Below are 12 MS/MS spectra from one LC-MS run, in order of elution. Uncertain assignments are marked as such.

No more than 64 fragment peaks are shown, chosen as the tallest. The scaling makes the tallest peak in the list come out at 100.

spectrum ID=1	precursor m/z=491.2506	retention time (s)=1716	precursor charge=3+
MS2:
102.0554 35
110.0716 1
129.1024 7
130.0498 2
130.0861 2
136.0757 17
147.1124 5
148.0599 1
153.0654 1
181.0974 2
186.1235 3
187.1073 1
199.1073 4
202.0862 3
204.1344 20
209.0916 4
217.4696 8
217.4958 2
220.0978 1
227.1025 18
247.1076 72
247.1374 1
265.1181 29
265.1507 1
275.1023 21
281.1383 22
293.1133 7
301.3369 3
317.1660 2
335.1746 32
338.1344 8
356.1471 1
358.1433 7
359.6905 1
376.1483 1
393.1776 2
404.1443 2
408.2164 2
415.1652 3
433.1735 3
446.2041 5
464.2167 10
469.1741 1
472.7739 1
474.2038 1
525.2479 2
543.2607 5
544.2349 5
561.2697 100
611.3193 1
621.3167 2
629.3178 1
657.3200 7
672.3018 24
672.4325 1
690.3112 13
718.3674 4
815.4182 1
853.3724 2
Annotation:
  102.0554 a_1
  129.1024 y_1-H2O
  130.0861 y_1-NH3
  147.1124 y_1
  359.6905 y_7++
  408.2164 y_8++
  544.2349 b_4
  621.3167 y_6
  657.3200 b_5
  718.3674 y_7
  815.4182 y_8
Potential peptides:
- EREELPPSSVSNK 0.90
Formula: C61H102N18O24 | Mass error: -1.0 ppm | Share of listed intensity explained: 13% | Backbone bonds with an ion: 5 of 12 | Order taken from the database: E1-E4, S8-N12

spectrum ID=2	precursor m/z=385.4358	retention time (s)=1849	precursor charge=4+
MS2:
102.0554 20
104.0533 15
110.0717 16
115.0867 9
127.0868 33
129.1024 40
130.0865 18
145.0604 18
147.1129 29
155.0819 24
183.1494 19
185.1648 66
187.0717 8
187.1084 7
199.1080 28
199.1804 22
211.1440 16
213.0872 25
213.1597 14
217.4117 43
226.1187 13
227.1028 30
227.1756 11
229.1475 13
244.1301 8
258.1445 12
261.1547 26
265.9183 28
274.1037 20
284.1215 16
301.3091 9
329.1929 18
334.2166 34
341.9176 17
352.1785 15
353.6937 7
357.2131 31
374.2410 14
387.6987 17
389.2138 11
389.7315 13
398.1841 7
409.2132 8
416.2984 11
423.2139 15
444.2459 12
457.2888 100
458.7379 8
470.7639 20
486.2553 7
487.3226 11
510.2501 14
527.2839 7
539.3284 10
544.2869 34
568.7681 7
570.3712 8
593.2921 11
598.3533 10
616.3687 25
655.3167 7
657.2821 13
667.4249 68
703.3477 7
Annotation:
  104.0533 M immonium
  110.0717 H immonium
  129.1024 y_1-H2O
  130.0865 y_1-NH3
  147.1129 y_1
  187.1084 a_2
  258.1445 y_2-NH3
  352.1785 b_6++
  387.6987 b_7++
  389.2138 y_3
  423.2139 b_8++
  458.7379 b_9++
  510.2501 b_10++
  703.3477 b_6
Potential peptides:
- VDTHIHAAACMNQK 0.90
Formula: C63H103N21O20S2 | Mass error: +0.7 ppm | Share of listed intensity explained: 18% | Backbone bonds with an ion: 7 of 13 | Order taken from the database: V1-H6, N12-Q13
Likely also present: IVSGEPLPGRK, 3+, precursor 384.90. Ions: b_2 213.1597, b_4 357.2131, y_4 457.2888, b_5 486.2553, y_5 570.3712, y_6 667.4249

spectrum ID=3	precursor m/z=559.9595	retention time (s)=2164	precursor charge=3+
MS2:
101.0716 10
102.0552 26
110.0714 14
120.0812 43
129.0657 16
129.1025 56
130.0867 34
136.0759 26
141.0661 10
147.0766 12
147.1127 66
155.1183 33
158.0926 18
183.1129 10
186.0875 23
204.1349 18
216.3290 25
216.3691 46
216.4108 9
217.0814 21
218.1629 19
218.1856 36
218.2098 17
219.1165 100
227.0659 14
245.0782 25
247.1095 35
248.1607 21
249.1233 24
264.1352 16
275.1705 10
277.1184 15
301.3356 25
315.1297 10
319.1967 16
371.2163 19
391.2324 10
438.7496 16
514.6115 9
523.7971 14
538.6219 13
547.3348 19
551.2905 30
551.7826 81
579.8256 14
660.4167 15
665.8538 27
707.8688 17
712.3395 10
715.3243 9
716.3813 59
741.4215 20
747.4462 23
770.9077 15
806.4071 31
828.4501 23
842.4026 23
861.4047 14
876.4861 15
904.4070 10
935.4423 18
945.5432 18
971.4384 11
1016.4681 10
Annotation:
  129.1025 y_1-H2O
  130.0867 y_1-NH3
  147.1127 y_1
  183.1129 b_2-CH4SO
  219.1165 a_2
  247.1095 b_2
  248.1607 y_2
  319.1967 y_3
  538.6219 prec-CH4SO+++
  579.8256 y_11++
  665.8538 y_13++
  707.8688 y_14-NH3++
  716.3813 y_14++
  945.5432 y_9
Potential peptides:
- M(+15.99)VTGDNVNTARAIATK 0.90
Formula: C68H120N22O25S | Mass error: +3.0 ppm | Share of listed intensity explained: 33% | Backbone bonds with an ion: 7 of 15 | Order taken from the database: M1-V2, G4-D5, N6-V7, N8-I13
Likely also present: EDESIRPFK, 2+, precursor 560.79. Ions: b_2 245.0782, y_3 391.2324, y_4 547.3348, y_5 660.4167, y_6 747.4462, y_7 876.4861

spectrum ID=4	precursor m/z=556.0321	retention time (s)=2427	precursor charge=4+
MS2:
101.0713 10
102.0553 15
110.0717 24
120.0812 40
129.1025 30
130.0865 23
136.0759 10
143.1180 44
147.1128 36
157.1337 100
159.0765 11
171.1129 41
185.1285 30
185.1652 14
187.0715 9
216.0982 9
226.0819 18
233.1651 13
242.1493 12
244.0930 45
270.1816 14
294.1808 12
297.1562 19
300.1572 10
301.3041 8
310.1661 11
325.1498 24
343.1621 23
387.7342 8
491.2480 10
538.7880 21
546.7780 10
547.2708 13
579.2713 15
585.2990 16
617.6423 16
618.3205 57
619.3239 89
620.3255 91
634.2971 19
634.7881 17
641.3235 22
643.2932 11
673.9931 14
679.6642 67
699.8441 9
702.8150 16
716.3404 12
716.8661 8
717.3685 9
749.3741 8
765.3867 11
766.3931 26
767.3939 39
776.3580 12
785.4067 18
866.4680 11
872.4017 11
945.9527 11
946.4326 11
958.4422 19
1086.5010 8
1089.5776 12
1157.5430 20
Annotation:
  101.0713 Q immonium
  102.0553 E immonium
  110.0717 H immonium
  120.0812 F immonium
  129.1025 y_1-H2O
  130.0865 y_1-NH3
  147.1128 y_1
  157.1337 a_2
  185.1285 b_2
  216.0982 int ASG
  294.1808 y_2
  300.1572 b_3
  387.7342 y_6++
  617.6423 y_16+++
  634.2971 b_7-H2O
  641.3235 y_17+++
  679.6642 y_18+++
  716.8661 y_12++
  717.3685 y_19+++
  785.4067 y_13++
  1089.5776 y_9
Potential peptides:
- ALDASGHHETLGEEQRPVFK 0.99
Formula: C96H149N29O32 | Mass error: +3.1 ppm | Share of listed intensity explained: 37% | Backbone bonds with an ion: 10 of 19 | Order taken from the database: S5-H7, E9-L11, G12-E14, Q15-V18
Likely also present: AVVLQAQNQMTEAHK, 3+, precursor 556.62. Ions: b_2 171.1129, b_3 270.1816, y_5 585.2990, y_6 716.3404, y_8 958.4422, y_9 1086.5010, y_10 1157.5430

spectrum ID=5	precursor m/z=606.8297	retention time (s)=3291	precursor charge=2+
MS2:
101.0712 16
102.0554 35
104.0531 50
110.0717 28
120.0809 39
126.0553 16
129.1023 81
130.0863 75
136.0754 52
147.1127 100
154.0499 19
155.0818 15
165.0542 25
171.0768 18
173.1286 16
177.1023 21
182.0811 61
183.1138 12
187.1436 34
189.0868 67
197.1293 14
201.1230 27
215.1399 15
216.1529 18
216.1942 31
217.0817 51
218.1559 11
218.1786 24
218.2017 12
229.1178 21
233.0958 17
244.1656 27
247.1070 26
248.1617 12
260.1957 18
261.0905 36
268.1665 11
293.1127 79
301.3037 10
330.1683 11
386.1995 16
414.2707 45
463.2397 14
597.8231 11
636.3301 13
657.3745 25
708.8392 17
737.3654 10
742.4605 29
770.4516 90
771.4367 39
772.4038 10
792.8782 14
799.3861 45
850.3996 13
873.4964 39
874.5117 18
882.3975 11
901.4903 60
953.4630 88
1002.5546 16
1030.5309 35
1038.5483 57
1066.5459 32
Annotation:
  101.0712 Q immonium
  120.0809 F immonium
  129.1023 y_1-H2O
  130.0863 y_1-NH3
  136.0754 Y immonium
  147.1127 y_1
  177.1023 a_2
  260.1957 y_2
  268.1665 int PGI
  414.2707 y_4
  597.8231 prec-H2O++
  636.3301 b_5
  799.3861 b_6
  953.4630 b_8
  1038.5483 a_9
  1066.5459 b_9
Potential peptides:
- GFFRQYPGIK 0.90
Formula: C59H85N15O13 | Mass error: -0.2 ppm | Share of listed intensity explained: 35% | Backbone bonds with an ion: 4 of 9 | Order taken from the database: G1-Q5, P7-G8

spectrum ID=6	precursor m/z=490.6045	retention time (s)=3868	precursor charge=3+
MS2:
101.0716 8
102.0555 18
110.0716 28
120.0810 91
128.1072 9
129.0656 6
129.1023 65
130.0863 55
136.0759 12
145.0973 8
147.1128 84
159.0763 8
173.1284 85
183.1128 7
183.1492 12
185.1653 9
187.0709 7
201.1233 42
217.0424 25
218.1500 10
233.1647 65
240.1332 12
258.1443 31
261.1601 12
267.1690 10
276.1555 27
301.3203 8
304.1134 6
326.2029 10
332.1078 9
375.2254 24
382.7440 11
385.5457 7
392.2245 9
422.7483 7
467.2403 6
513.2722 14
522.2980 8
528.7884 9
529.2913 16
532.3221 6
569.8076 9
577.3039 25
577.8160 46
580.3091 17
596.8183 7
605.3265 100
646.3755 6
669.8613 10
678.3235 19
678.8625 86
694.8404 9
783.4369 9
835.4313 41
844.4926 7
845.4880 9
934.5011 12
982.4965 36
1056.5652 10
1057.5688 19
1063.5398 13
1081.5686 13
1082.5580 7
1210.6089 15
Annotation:
  102.0555 E immonium
  120.0810 F immonium
  129.1023 y_1-H2O
  130.0863 y_1-NH3
  136.0759 Y immonium
  147.1128 y_1
  233.1647 a_2
  258.1443 y_2-H2O
  261.1601 b_2
  276.1555 y_2
  304.1134 int TSD
  375.2254 y_3
  467.2403 int FYR
  532.3221 int YRVL
  596.8183 y_10-NH3++
  605.3265 y_10++
  669.8613 y_11-H2O++
  678.8625 y_11++
Potential peptides:
- LFYRVLTSDVEK 0.99
Formula: C68H108N16O20 | Mass error: -0.6 ppm | Share of listed intensity explained: 50% | Backbone bonds with an ion: 5 of 11 | Order taken from the database: Y3-D9

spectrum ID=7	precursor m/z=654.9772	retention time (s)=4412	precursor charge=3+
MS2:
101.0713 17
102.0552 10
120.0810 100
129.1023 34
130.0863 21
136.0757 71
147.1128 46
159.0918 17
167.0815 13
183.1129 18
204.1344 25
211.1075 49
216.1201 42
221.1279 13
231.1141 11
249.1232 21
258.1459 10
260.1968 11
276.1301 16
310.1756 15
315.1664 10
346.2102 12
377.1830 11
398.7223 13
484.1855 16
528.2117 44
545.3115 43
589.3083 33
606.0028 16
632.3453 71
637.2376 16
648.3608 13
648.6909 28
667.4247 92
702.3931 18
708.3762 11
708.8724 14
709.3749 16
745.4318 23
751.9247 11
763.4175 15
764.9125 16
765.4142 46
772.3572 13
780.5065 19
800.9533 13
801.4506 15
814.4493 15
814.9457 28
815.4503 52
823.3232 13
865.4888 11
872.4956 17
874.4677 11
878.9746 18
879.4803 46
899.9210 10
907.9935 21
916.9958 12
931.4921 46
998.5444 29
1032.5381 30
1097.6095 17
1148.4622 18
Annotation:
  101.0713 Q immonium
  102.0552 E immonium
  129.1023 y_1-H2O
  130.0863 y_1-NH3
  147.1128 y_1
  159.0918 W immonium
  258.1459 y_2-NH3
  346.2102 y_3
  589.3083 y_5
  702.3931 y_6
  772.3572 b_7
  872.4956 y_8
  1148.4622 b_11
Potential peptides:
- DRQSPSTCSEGLLGWAQK 0.90
Formula: C82H131N25O29S | Mass error: -8.5 ppm | Share of listed intensity explained: 17% | Backbone bonds with an ion: 7 of 17 | Order taken from the database: D1-T7, C8-E10, G14-W15, A16-Q17

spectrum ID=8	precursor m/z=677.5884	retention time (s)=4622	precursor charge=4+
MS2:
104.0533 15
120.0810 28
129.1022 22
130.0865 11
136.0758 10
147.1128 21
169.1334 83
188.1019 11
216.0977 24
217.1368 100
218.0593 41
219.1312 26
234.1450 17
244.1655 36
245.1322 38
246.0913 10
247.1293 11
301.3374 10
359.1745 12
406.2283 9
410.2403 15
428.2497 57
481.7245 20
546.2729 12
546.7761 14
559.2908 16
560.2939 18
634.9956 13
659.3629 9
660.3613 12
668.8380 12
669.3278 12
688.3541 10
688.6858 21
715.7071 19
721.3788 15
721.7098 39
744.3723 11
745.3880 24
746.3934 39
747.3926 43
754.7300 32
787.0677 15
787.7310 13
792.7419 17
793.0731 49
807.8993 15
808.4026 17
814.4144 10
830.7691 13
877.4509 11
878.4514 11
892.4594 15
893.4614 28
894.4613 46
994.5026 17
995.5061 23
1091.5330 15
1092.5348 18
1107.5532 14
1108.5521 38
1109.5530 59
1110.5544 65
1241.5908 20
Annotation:
  104.0533 M immonium
  120.0810 F immonium
  129.1022 y_1-H2O
  130.0865 y_1-NH3
  147.1128 y_1
  234.1450 y_2
  406.2283 y_4
  481.7245 b_8-H2O++
  807.8993 y_14++
  808.4026 y_14++ isotope
  814.4144 y_21+++
Potential peptides:
- EHSRQINDIQLSRDMTMFVTASK 0.60
- other 0.40

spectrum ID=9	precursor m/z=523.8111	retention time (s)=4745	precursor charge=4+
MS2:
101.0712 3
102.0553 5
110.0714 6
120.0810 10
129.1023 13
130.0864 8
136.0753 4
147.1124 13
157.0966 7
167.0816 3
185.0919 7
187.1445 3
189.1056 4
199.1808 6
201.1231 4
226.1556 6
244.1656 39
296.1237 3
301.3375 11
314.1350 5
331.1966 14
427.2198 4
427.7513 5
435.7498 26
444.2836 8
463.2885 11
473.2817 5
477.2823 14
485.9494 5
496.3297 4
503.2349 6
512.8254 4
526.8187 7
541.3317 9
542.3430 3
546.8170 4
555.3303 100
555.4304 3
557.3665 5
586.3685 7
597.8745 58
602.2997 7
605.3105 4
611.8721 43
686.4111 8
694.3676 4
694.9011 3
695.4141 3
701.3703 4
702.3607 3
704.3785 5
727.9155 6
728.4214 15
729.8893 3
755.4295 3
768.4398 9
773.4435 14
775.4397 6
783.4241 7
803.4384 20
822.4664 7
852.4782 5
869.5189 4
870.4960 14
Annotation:
  102.0553 E immonium
  129.1023 y_1-H2O
  130.0864 y_1-NH3
  147.1124 y_1
  157.0966 y_3-H2O++
  167.0816 int PS-H2O
  185.0919 int PS
  201.1231 int IS
  226.1556 y_2-H2O
  244.1656 y_2
  296.1237 int PSE-H2O
  314.1350 int PSE
  331.1966 y_3
  427.2198 int IPSE
  427.7513 b_7++
  435.7498 y_8++
  444.2836 y_4
  477.2823 b_8++
  526.8187 b_9++
  541.3317 y_15+++
  546.8170 b_10-NH3++
  555.3303 b_10++
  557.3665 y_5
  611.8721 b_11++
  686.4111 y_6
  694.9011 b_13-H2O++
  695.4141 b_13-NH3++
  755.4295 y_7-H2O
  768.4398 b_14++
  773.4435 y_7
  852.4782 y_8-H2O
  870.4960 y_8
Potential peptides:
- RINSRLNVVGIPSEIISPK 0.99
Formula: C92H162N28O27 | Mass error: -0.5 ppm | Share of listed intensity explained: 62% | Backbone bonds with an ion: 13 of 18 | Order taken from the database: R1-S4, R5-N7

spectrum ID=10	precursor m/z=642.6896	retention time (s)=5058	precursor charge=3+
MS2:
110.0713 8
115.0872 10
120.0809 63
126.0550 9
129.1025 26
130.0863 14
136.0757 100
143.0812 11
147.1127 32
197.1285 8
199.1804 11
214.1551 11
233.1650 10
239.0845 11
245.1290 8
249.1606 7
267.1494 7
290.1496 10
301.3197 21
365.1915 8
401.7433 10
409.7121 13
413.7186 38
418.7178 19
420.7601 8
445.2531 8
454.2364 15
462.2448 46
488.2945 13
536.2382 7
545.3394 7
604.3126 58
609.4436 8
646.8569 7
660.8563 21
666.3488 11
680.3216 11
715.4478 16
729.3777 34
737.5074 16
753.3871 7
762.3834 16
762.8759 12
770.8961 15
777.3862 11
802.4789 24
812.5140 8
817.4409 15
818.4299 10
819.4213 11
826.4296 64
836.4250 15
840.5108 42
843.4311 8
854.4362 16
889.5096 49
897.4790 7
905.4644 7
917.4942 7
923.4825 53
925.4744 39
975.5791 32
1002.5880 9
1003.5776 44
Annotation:
  115.0872 int AA-CO
  129.1025 y_1-H2O
  130.0863 y_1-NH3
  136.0757 Y immonium
  143.0812 int AA
  147.1127 y_1
  199.1804 a_2
  365.1915 y_7++
  413.7186 y_8++
  420.7601 b_7++
  462.2448 y_9++
  536.2382 int PPPED
  609.4436 b_5
  729.3777 y_7
  737.5074 b_6
  812.5140 a_7
  826.4296 y_8
  840.5108 b_7
  905.4644 y_9-H2O
  923.4825 y_9
  975.5791 a_8
  1003.5776 b_8
Potential peptides:
- LLRLLQCYPPPEDAAVK 0.90
Formula: C88H144N22O24S | Mass error: +1.3 ppm | Share of listed intensity explained: 49% | Backbone bonds with an ion: 7 of 16 | Order taken from the database: L1-L5, P11-V16

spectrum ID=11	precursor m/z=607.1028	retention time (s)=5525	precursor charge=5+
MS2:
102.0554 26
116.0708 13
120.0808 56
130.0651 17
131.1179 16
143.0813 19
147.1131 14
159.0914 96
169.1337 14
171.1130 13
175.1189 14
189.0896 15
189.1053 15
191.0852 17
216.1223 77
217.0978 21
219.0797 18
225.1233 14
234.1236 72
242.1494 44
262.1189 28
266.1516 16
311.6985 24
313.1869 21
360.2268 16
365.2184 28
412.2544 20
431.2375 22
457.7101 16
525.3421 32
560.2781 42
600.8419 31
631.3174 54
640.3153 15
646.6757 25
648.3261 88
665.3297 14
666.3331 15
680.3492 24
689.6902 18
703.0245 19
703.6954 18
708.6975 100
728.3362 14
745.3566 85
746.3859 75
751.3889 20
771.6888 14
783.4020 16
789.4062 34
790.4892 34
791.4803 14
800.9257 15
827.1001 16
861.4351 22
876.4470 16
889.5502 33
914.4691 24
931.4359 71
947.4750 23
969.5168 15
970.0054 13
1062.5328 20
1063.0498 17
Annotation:
  102.0554 E immonium
  120.0808 F immonium
  147.1131 y_1
  234.1236 a_2
  262.1189 b_2
  646.6757 y_16+++
  689.6902 y_17+++
  708.6975 y_18+++
  746.3859 y_19+++
  789.4062 y_6
  827.1001 y_21+++
  861.4351 y_22+++
  876.4470 y_7
  947.4750 y_8
  969.5168 y_16++
  1062.5328 y_18++
Potential peptides:
- NFSTCLELGESLLQRQHQASDEIREK 0.90
Formula: C127H207N39O45S | Mass error: -1.7 ppm | Share of listed intensity explained: 30% | Backbone bonds with an ion: 11 of 25 | Order taken from the database: N1-F2, S3-T4, L6-E7, S11-Q18, D21-E25
Likely also present: LQAVLPPAVWNAEQQR, 3+, precursor 607.33. Ions: y_1 175.1189, b_2 242.1494, b_3 313.1869, b_4 412.2544, y_3 431.2375, b_5 525.3421, y_4 560.2781, y_5 631.3174, y_6 745.3566, b_9 889.5502, y_7 931.4359

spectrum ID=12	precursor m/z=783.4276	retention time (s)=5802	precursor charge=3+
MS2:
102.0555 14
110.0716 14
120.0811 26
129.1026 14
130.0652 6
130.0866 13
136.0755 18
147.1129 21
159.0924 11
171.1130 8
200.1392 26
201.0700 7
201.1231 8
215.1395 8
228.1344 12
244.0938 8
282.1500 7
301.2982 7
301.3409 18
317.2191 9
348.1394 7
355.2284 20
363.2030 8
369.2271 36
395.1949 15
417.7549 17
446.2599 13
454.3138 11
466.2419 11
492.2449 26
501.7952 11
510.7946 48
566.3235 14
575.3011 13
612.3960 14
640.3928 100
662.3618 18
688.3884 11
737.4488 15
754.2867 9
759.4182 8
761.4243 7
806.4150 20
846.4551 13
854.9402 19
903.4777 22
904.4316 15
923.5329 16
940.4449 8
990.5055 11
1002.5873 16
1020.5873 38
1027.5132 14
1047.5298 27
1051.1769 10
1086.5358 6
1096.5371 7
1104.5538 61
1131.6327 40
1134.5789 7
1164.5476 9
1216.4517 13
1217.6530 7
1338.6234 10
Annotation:
  102.0555 E immonium
  129.1026 y_1-H2O
  130.0866 y_1-NH3
  147.1129 y_1
  159.0924 W immonium
  171.1130 int LG
  228.1344 int LGG
  317.2191 y_3
  363.2030 int PPPA
  369.2271 b_6++
  395.1949 int PPAE
  417.7549 b_7++
  446.2599 y_4
  454.3138 b_4
  492.2449 int PPPAE
  501.7952 b_9++
  566.3235 b_10++
  575.3011 y_5
  612.3960 a_5
  640.3928 b_5
  688.3884 y_6
  737.4488 b_6
  759.4182 y_7
  806.4150 y_17++
  846.4551 y_8
  854.9402 y_18++
  903.4777 y_9
  990.5055 y_10
  1002.5873 b_9
  1047.5298 y_11
  1086.5358 y_12-H2O
  1104.5538 y_12
  1131.6327 b_10
  1217.6530 y_13
Potential peptides:
- LRIAWPPPAELGGSGSALEEGIK 0.99
Formula: C106H170N28O32 | Mass error: +3.1 ppm | Share of listed intensity explained: 61% | Backbone bonds with an ion: 17 of 22 | Order taken from the database: L1-A4, P8-A9, G21-I22

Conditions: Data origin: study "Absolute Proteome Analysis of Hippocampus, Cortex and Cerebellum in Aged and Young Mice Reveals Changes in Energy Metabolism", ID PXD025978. The sample under study is from Mus musculus. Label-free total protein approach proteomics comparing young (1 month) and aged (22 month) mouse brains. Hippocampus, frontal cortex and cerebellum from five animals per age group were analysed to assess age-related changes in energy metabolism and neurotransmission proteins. Sample details: strain: C57BL/10J; extract: SDS lysate, MED FASP LysC and trypsin digest. The proteins were cleaved with trypsin. The peptide ions were fragmented by HCD; the mass spectrometer was Q Exactive HF.